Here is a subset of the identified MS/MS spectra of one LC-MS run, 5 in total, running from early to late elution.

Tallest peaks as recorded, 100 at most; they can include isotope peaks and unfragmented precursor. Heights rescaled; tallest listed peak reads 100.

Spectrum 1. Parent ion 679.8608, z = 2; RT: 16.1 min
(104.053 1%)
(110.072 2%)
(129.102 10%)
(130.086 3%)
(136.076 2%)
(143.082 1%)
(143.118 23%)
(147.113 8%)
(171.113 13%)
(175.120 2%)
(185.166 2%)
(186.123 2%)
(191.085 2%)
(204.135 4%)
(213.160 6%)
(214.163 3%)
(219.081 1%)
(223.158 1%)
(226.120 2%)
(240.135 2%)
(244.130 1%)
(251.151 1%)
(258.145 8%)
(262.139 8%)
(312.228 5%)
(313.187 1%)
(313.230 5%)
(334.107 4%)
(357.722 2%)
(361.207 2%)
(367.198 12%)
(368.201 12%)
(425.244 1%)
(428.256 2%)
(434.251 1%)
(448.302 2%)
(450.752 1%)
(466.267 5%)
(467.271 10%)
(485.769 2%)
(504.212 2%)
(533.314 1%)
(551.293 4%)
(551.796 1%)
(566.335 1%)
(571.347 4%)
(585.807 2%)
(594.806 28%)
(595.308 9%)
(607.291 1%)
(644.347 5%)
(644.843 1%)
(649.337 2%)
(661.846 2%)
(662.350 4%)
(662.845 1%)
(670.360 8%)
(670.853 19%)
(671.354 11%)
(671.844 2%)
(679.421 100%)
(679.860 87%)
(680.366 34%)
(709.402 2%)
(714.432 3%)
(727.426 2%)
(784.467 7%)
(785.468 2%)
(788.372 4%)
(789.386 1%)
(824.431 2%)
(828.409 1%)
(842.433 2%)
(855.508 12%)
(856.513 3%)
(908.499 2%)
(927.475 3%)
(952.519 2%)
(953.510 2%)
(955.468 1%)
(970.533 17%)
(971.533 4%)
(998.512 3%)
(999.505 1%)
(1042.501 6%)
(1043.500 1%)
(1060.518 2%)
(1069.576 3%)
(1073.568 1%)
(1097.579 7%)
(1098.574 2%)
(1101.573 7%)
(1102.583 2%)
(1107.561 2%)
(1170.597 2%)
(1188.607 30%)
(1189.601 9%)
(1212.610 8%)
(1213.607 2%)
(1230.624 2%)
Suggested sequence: AVSMDAGRPLVDK (99%)
Identified fragments: imm(M) (104.053), y1-H2O (129.102), y1-NH3 (130.086), a2 (143.118), y1 (147.113), b2 (171.113), int(LV-CO) (185.166), int(SM-CO) (191.085), int(LV) (213.160), int(SM) (219.081), b3-H2O (240.135), y2-H2O (244.130), b3 (258.145), y2 (262.139), int(SMD) (334.107), y3 (361.207), y8^2+ (428.256), y9^2+ (485.769), b5 (504.212), y10^2+ (551.293), y10^2+ iso1 (551.796), y5 (571.347), y11-H2O^2+ (585.807), y11^2+ (594.806), y11^2+ iso1 (595.308), y12^2+ (644.347), y12^2+ iso1 (644.843), parent-H2O^2+ (670.853), parent-H2O^2+ iso1 (671.354), parent^2+ (679.860), parent^2+ iso1 (680.366), y7 (784.467), y7 iso1 (785.468), b8 (788.372), y8 (855.508), y8 iso1 (856.513), y9-H2O (952.519), y9-NH3 (953.510), y9 (970.533), y9 iso1 (971.533), b10 (998.512), a11 (1069.576), b11 (1097.579), b11 iso1 (1098.574), y10 (1101.573), y10 iso1 (1102.583), y11-H2O (1170.597), y11 (1188.607), y11 iso1 (1189.601), b12 (1212.610), b12 iso1 (1213.607)

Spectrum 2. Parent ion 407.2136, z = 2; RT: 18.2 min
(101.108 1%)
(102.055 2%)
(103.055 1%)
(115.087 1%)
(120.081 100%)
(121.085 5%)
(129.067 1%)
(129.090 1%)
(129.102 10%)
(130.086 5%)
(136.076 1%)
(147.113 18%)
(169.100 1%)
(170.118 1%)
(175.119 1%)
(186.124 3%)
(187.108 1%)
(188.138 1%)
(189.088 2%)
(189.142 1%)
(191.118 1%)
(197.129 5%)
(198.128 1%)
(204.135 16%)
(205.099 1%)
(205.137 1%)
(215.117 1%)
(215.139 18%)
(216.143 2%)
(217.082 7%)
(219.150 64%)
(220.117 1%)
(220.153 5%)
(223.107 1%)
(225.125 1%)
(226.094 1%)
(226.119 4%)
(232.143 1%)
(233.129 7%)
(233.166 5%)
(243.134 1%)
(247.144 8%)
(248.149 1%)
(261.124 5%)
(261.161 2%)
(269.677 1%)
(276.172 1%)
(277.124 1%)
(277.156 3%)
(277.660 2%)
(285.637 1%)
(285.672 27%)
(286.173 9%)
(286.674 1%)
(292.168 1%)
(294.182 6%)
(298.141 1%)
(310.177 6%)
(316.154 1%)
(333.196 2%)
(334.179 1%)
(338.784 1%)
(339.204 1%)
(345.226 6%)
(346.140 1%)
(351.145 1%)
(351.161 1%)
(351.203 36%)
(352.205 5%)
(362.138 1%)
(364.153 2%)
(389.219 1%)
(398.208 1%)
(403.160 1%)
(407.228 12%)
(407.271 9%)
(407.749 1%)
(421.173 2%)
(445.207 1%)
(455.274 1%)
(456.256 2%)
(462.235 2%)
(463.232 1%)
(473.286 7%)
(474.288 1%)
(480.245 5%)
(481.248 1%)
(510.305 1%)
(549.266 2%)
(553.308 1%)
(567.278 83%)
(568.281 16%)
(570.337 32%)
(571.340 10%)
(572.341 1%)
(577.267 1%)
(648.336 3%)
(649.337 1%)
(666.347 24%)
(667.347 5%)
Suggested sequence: FVSEFGK (99%)
Identified fragments: imm(K) (101.108), imm(E) (102.055), imm(F) (120.081), imm(F) iso1 (121.085), y1-H2O (129.102), y1-NH3 (130.086), y1 (147.113), y2-H2O (186.124), y2-NH3 (187.108), int(SE-CO) (189.088), y2 (204.135), int(FG) (205.099), y2 iso1 (205.137), int(SE) (217.082), a2 (219.150), a2 iso1 (220.153), b2 (247.144), b2 iso1 (248.149), b3 (334.179), int(SEF-H2O) (346.140), y3 (351.203), y3 iso1 (352.205), int(SEF) (364.153), parent-H2O^2+ (398.208), int(SEFG) (421.173), b4-H2O (445.207), y4-H2O (462.235), y4 (480.245), y4 iso1 (481.248), y5-H2O (549.266), y5 (567.278), y5 iso1 (568.281), y6-H2O (648.336), y6-H2O iso1 (649.337), y6 (666.347), y6 iso1 (667.347)

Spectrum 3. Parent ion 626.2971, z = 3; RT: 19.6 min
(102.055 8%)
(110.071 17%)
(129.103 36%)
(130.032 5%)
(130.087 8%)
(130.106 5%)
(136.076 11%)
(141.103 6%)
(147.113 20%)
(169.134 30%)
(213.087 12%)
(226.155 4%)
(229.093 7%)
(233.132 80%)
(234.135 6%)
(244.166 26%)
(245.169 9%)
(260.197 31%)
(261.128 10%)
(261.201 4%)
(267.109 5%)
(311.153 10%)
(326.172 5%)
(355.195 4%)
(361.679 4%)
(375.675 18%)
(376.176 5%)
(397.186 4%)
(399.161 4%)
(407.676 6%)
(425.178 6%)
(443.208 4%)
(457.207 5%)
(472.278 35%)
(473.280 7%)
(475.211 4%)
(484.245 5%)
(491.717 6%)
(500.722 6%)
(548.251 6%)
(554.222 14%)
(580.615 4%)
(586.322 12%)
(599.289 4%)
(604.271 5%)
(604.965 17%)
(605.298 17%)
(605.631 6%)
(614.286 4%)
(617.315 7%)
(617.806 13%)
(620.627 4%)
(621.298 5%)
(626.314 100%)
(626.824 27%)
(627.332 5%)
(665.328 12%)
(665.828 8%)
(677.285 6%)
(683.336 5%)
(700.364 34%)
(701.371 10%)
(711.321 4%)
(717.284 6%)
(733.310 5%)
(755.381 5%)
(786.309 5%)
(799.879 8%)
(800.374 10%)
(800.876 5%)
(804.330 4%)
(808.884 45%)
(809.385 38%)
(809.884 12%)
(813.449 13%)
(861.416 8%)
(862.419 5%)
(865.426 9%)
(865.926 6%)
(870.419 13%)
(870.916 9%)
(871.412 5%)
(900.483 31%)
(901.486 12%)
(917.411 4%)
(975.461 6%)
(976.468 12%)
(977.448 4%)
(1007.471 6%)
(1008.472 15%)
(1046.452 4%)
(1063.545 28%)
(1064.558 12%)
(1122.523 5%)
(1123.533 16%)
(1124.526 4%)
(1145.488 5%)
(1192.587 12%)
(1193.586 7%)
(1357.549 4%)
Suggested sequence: M(+15.99)IGTEHEYSINNPDLK (99%)
Identified fragments: imm(E) (102.055), imm(H) (110.071), y1-H2O (129.103), y1-NH3 (130.087), y1-H2O iso1 (130.106), imm(Y) (136.076), y1 (147.113), int(PD) (213.087), int(NN) (229.093), a2 (233.132), a2 iso1 (234.135), y2 (260.197), b2 (261.128), y2 iso1 (261.201), int(EH) (267.109), int(PDL) (326.172), b4-CH4SO (355.195), b7^2+ (407.676), int(GTEH) (425.178), y4 (472.278), y4 iso1 (473.280), b5-CH4SO (484.245), y5 (586.322), parent-CH4SO^3+ (604.965), parent-CH4SO^3+ iso1 (605.298), parent-CH4SO^3+ iso2 (605.631), parent-NH3^3+ (620.627), b6-CH4SO (621.298), y11^2+ (665.328), y11^2+ iso1 (665.828), y6-NH3 (683.336), y6 (700.364), y6 iso1 (701.371), y14-H2O^2+ (799.879), y14-NH3^2+ (800.374), y14-NH3^2+ iso1 (800.876), y14^2+ (808.884), y14^2+ iso1 (809.385), y14^2+ iso2 (809.884), y7 (813.449), y15^2+ (865.426), y15^2+ iso1 (865.926), y8 (900.483), y8 iso1 (901.486), y9 (1063.545), y10 (1192.587), y10 iso1 (1193.586)

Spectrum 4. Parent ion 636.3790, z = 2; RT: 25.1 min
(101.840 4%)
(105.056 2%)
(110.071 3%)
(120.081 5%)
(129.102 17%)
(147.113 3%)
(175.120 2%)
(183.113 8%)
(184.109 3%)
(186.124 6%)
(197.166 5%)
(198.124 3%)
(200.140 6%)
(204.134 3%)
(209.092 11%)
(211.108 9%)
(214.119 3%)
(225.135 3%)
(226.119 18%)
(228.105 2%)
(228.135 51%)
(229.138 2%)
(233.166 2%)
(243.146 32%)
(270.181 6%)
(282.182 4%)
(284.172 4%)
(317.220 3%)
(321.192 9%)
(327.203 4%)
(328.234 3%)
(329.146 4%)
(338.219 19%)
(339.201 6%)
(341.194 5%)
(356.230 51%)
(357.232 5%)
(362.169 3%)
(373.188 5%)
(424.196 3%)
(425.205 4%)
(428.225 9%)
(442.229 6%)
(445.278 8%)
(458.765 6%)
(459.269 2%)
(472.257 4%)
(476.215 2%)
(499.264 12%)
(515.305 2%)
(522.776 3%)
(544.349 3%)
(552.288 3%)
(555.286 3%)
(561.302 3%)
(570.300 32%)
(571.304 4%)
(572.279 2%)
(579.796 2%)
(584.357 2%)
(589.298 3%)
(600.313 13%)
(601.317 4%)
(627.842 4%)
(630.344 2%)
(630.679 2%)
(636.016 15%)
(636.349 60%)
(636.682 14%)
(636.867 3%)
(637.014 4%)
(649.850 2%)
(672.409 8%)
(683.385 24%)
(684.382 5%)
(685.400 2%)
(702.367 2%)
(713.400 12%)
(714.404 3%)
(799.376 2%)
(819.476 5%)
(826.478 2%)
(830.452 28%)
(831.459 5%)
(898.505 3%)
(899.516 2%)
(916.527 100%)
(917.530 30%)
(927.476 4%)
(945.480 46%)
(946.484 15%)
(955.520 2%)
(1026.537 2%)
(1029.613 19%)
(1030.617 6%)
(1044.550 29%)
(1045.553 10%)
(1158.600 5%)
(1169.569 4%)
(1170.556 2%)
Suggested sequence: NKLPFGAVQIGK (99%)
Identified fragments: imm(F) (120.081), y1-H2O (129.102), y1 (147.113), y2-H2O (186.124), y2 (204.134), b2-H2O (225.135), b2-NH3 (226.119), int(GAV) (228.135), int(GAV) iso1 (229.138), b2 (243.146), y3 (317.220), a3 (328.234), b3-H2O (338.219), b3-NH3 (339.201), b3 (356.230), b3 iso1 (357.232), int(PFGA) (373.188), y4 (445.278), y9^2+ (458.765), y9^2+ iso1 (459.269), int(PFGAV) (472.257), y10^2+ (515.305), y5 (544.349), int(PFGAVQ) (600.313), int(PFGAVQ) iso1 (601.317), y7 (672.409), y8 (819.476), y9 (916.527), y9 iso1 (917.530), y10 (1029.613), y10 iso1 (1030.617)

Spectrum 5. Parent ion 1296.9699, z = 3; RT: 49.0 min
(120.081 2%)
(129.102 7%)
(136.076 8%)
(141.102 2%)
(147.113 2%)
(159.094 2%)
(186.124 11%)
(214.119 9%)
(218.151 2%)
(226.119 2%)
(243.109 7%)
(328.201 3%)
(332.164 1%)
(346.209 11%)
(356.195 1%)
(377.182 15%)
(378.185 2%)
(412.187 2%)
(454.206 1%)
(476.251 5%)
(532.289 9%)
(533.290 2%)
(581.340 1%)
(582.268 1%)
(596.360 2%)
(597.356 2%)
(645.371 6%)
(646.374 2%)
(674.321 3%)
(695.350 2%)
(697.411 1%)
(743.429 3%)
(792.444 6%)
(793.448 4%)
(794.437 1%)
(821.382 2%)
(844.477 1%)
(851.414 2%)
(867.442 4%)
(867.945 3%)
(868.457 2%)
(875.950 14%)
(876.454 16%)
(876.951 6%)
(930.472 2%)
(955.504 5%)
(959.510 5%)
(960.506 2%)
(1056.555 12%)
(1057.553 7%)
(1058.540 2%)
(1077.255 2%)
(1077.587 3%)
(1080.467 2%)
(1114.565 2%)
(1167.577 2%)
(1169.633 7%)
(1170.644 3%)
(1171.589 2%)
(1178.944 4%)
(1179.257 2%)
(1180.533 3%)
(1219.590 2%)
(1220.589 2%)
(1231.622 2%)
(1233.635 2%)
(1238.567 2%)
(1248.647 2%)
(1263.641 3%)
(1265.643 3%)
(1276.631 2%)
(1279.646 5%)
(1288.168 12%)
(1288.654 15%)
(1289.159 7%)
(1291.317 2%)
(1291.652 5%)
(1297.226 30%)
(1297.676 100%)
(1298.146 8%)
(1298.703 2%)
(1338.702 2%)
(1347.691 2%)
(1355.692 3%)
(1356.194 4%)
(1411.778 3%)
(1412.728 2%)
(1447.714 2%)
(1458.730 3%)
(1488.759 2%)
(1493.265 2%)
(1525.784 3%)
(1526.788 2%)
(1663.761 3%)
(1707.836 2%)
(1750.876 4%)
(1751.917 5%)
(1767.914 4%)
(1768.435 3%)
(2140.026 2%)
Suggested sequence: NVYVSEEEETPKAWIFTDPQNNQITYFLWGAAK (90%)
Identified fragments: imm(F) (120.081), y1-H2O (129.102), imm(Y) (136.076), y1 (147.113), imm(W) (159.094), a2 (186.124), b2 (214.119), y2 (218.151), int(PQ) (226.119), int(QN) (243.109), y4-H2O (328.201), y4 (346.209), int(NQI) (356.195), b3 (377.182), b3 iso1 (378.185), int(TYF) (412.187), int(PQNN) (454.206), b4 (476.251), y5 (532.289), y5 iso1 (533.290), int(PQNNQ) (582.268), int(PKAWI) (596.360), y6 (645.371), y6 iso1 (646.374), b6-H2O (674.321), int(PQNNQI) (695.350), int(PKAWIF) (743.429), y7 (792.444), y7 iso1 (793.448), y15-NH3^2+ (867.442), y15-NH3^2+ iso1 (867.945), y15^2+ (875.950), y15^2+ iso1 (876.454), y15^2+ iso2 (876.951), y8 (955.504), y9 (1056.555), y9 iso1 (1057.553), y10 (1169.633), y10 iso1 (1170.644), y13 (1525.784), y13 iso1 (1526.788), y15 (1750.876)

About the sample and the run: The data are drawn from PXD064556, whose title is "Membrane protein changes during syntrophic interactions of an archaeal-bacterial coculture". The study covers Nitratidesulfovibrio vulgaris str. Hildenborough and Methanococcus maripaludis S2. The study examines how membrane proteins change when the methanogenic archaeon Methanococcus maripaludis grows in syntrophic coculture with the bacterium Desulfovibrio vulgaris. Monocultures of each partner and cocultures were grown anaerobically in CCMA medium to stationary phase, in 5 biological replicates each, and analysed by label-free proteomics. Sample conditions: treatment: monoculture; material: whole cells; medium: CCMA medium, anaerobic, 37 °C; time: stationary phase. Digest: trypsin. How were the spectra acquired? On Orbitrap Exploris 480, using HCD.